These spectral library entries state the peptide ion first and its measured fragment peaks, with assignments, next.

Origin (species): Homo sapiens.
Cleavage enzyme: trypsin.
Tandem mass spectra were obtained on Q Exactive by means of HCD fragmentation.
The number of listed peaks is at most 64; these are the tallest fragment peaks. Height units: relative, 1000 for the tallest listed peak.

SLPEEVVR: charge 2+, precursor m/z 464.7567
(101.071, 58)
(102.055, 83) imm(E)
(104.053, 41)
(108.081, 77)
(110.072, 220)
(112.087, 41) imm(R-NH3)
(115.087, 39)
(120.081, 363)
(127.087, 37)
(128.107, 52)
(129.066, 37)
(129.102, 490)
(130.086, 133)
(136.076, 172)
(143.118, 40)
(147.113, 174)
(155.081, 53)
(158.092, 85) y(1)-NH3
(159.076, 37)
(171.076, 135)
(171.113, 171)
(173.128, 1000) a(2)
(175.119, 392) y(1)
(183.149, 174) int. LP-CO
(185.165, 37)
(187.144, 45)
(197.129, 37)
(199.108, 345) int. PE-CO
(201.123, 262) b(2)
(211.144, 73) int. LP
(213.087, 39)
(215.139, 48)
(219.080, 102)
(226.119, 43)
(227.102, 177) int. PE
(229.117, 37) int. EV
(244.165, 47)
(257.161, 67) y(2)-NH3
(261.156, 57)
(262.151, 35)
(267.114, 40)
(268.165, 38)
(274.187, 45) y(2)
(280.163, 37) b(3)-H2O
(294.181, 43)
(356.145, 120) int. PEE
(364.700, 412) y(6)++
(373.256, 125) y(3)
(442.218, 42)
(451.224, 128)
(455.214, 67) int. PEEV
(502.298, 454) y(4)
(559.319, 109)
(571.321, 36)
(613.329, 73) y(5)-H2O
(616.341, 378)
(619.299, 41)
(620.306, 71)
(631.341, 587) y(5)
(687.372, 36)
(711.362, 36) y(6)-NH3
(728.393, 633) y(6)
(729.410, 340)
(730.427, 77)
Conf.: 99%

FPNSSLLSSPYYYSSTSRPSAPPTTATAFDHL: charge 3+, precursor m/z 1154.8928
(101.071, 165)
(110.072, 957) imm(H)
(120.081, 797) imm(F)
(129.103, 390)
(136.076, 598) imm(Y)
(147.113, 160)
(175.119, 119)
(212.103, 605) int. PN
(217.133, 363) a(2)
(223.156, 132)
(228.134, 154)
(244.166, 228)
(245.128, 258) b(2)
(251.150, 190) y(2)-H2O
(253.093, 256) int. DH
(261.123, 128) int. PY
(269.161, 1000) y(2)
(271.104, 123)
(281.124, 188) int. PNS-H2O
(299.135, 583) int. PNS
(303.178, 174)
(359.172, 226) b(3)
(368.157, 215)
(384.188, 448) y(3)
(386.166, 183) int. PNSS
(446.204, 209) b(4)
(471.255, 150)
(481.240, 237)
(499.253, 214) int. PNSSL
(515.223, 183) b(5)-H2O
(531.256, 258) y(4)
(532.268, 119)
(602.296, 263) y(5)
(612.340, 153) int. PNSSLL
(618.326, 247) a(6)
(628.309, 194) b(6)-H2O
(646.319, 196) b(6)
(703.342, 133) y(6)
(731.413, 170) a(7)
(759.406, 123) b(7)
(774.380, 122) y(7)
(902.425, 164)
(927.467, 167)
(941.481, 497)
(999.479, 175)
(1149.543, 120)
(1170.576, 370) y(11)
(1186.564, 134) b(22)-H2O++
(1256.594, 122) y(23)-H2O++
(1265.608, 619) y(23)++
(1300.628, 155)
(1309.116, 314) y(24)++
(1343.628, 131) y(25)-H2O++
(1352.640, 641) y(25)++
(1354.115, 140)
(1360.633, 120)
(1400.163, 136) y(26)-H2O++
(1409.174, 334) y(26)++
(1425.708, 176) y(14)
(1465.716, 151) y(27)++
(1509.236, 122) y(28)++
(1510.196, 136)
(1553.696, 128)
(1610.246, 179)
Conf.: 99%

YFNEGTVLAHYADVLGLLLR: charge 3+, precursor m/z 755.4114
(102.055, 26) imm(E)
(110.072, 172) imm(H)
(119.049, 28)
(120.081, 478) imm(F)
(129.102, 75)
(136.076, 1000) imm(Y)
(175.119, 114) y(1)
(185.165, 29)
(187.144, 27)
(209.102, 32) int. AH
(212.164, 85)
(216.098, 25) int. NE-CO
(239.211, 24)
(240.133, 26) int. GTV-H2O
(244.092, 92) int. NE
(258.145, 28) int. GTV
(262.118, 36) int. FN
(283.144, 560) a(2)
(311.138, 79) b(2)
(401.287, 25) y(3)
(425.179, 28) b(3)
(426.303, 24)
(501.230, 24)
(571.392, 95) y(5)
(572.389, 37)
(635.367, 88) y(11)++
(684.475, 75) y(6)
(776.955, 35) y(14)++
(783.537, 120) y(7)
(856.002, 36) y(16)++
(898.559, 72) y(8)
(969.619, 134) y(9)
(970.608, 101)
(977.535, 40) y(18)++
(978.036, 93) y(18)++ isotope
(1132.672, 239) y(10)
(1269.721, 175) y(11)
(1271.719, 38)
(1340.774, 149) y(12)
(1342.752, 33)
(1453.833, 38) y(13)
Conf.: 99%